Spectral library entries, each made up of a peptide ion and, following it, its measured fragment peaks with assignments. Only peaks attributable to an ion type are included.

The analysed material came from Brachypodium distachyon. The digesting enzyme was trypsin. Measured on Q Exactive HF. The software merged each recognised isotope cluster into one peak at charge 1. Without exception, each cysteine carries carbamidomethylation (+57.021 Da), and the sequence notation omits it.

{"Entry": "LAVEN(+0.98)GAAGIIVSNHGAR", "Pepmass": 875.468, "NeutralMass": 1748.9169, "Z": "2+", "mz": [110.071, 143.117, 157.134, 171.111, 175.119, 185.128, 229.117, 284.196, 300.152, 303.177, 413.242, 440.235, 554.281, 567.279, 641.310, 669.340, 740.381, 853.464, 966.541, 1023.567, 1094.605, 1165.636, 1222.663, 1337.696, 1466.741], "ab": [49, 46, 137, 92, 122, 589, 120, 320, 52, 160, 118, 127, 140, 101, 542, 77, 594, 985, 124, 1000, 837, 172, 516, 659, 123], "label": ["immonium H", "int. AV-CO", "a2", "int. AV", "y1", "b2", "int. VE", "b3", "int. AVE", "y3", "b4", "y4", "y5", "b6-H2O", "y6", "y14(2+)", "y7", "y8", "y9", "y10", "y11", "y12", "y13", "y14", "y15"]}
Reliability: almost certain, 99%